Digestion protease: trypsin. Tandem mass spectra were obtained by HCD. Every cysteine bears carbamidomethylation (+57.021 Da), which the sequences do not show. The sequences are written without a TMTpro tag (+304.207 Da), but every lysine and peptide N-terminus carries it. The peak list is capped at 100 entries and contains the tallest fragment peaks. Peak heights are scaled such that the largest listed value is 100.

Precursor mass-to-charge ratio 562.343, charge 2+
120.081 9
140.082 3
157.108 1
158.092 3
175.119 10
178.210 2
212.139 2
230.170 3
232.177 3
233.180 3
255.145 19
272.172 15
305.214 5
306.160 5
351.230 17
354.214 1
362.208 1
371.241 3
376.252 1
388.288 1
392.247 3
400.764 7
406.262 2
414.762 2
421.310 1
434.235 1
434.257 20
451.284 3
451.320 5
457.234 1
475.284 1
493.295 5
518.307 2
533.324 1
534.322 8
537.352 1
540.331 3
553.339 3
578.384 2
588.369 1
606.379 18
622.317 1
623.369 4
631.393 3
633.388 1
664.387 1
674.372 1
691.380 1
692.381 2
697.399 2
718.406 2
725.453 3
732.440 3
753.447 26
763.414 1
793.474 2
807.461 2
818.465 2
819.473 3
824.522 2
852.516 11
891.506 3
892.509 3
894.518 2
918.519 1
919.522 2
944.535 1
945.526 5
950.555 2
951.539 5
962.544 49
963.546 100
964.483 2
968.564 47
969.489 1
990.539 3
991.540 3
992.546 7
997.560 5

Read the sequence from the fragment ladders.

The precursor at m/z 562.343, charge 2+, has a neutral mass of 1122.671 Da.

y series | from C-terminus | start H2O + H+ (19.018):
y1 175.119: +156.101 = R
y2 272.172: +97.053 = P
y3 371.241: +99.069 = V
y4 518.307: +147.066 = F
y5 631.393: +113.086 = L/I
y6 732.440: +101.047 = T
From the final y ion to the whole peptide (MH+): 391.24 = S with the terminal +304.21

With a proton (1.007) as the starting point, the b ladder from the N-terminus reads:
b1 392.247: +391.240 = S with the terminal +304.21
b2 493.295: +101.048 = T
b3 606.379: +113.084 = L/I
b4 753.447: +147.068 = F
b5 852.516: +99.069 = V
Remainder from the last b ion to MH+ minus water: 253.15 = a gap consistent with P + R

The assignment is STLFVPR, and calculation gives its mass as 1122.672 Da. The steps do not tell L from I, so the letters chosen there are not shown by the ladders.

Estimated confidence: 99%
Interpreted peaks:
753.447  b4
255.145  y2-NH3
606.379  b3
272.172  y2
852.516  b5
175.119  y1
120.081  imm(F)
305.214  whole tag
493.295  b2
725.453  a4
392.247  b1
631.393  y5
158.092  y1-NH3
371.241  y3
553.339  parent-H2O^2+
732.440  y6
824.522  a5
578.384  a3
518.307  y4
362.208  internal-TLF
588.369  b3-H2O
354.214  y3-NH3
157.108  y1-H2O
475.284  b2-H2O